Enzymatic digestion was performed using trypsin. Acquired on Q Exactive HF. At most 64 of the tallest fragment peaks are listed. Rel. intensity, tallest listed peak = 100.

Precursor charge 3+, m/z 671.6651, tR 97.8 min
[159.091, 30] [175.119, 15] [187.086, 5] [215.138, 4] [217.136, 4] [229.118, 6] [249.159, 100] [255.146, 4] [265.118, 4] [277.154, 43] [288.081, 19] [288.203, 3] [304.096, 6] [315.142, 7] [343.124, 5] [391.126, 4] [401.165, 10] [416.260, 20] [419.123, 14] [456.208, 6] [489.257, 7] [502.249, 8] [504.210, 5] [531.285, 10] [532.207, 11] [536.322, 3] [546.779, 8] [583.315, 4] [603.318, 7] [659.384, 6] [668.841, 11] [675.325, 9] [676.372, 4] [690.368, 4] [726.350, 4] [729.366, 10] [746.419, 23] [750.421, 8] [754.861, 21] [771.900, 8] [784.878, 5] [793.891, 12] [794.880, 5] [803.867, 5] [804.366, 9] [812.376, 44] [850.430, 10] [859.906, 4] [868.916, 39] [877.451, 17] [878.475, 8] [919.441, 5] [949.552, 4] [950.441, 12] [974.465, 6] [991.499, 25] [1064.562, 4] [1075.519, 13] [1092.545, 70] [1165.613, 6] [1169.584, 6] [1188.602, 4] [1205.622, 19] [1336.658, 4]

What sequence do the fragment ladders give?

Given a precursor m/z of 671.6651 and a charge of 3+, the neutral mass equals 2011.973 Da.

y series from the C-terminal end, starting value H2O + H+ (19.018):
y1 175.119: +156.101 = R
y2 288.203: +113.084 = L/I
y3 416.260: +128.057 = Q
y4 531.285: +115.025 = D
y5 659.384: +128.099 = K
y6 746.419: +87.035 = S
y7 877.451: +131.032 = M
y8 991.499: +114.048 = N
y9 1092.545: +101.046 = T
y10 1205.622: +113.077 = L/I
y11 1336.658: +131.036 = M
Last y ion to whole peptide (MH+): 676.32 = a stretch that the mass alone does not identify

These steps get as far as <gap 676.32>MLTNMSKDQLR, leaving the gaps open. Leu and Ile weigh the same, so both are written L.

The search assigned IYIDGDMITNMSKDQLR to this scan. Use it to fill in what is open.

676.32 Da is IYIDGD, whose residues add up to 676.307.
The peptide's calculated mass is 2011.971 Da.

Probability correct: 0.99
Marked peaks: 175.119: y1; 215.138: internal-IT; 229.118: internal-ID; 249.159: a2; 277.154: b2; 288.081: internal-DGD; 288.203: y2; 304.096: internal-GDM; 401.165: internal-IDGD; 416.260: y3; 419.123: internal-DGDM; 531.285: y4; 546.779: y9^2+; 603.318: y10^2+; 659.384: y5; 668.841: y11^2+; 726.350: y12^2+; 746.419: y6; 754.861: y13^2+; 803.867: y14-NH3^2+; 804.366: y14-NH3^2+ isotope; 812.376: y14^2+; 859.906: y15-H2O^2+; 868.916: y15^2+; 877.451: y7; 950.441: y16^2+; 974.465: y8-NH3; 991.499: y8; 1075.519: y9-NH3; 1092.545: y9; 1188.602: y10-NH3; 1205.622: y10; 1336.658: y11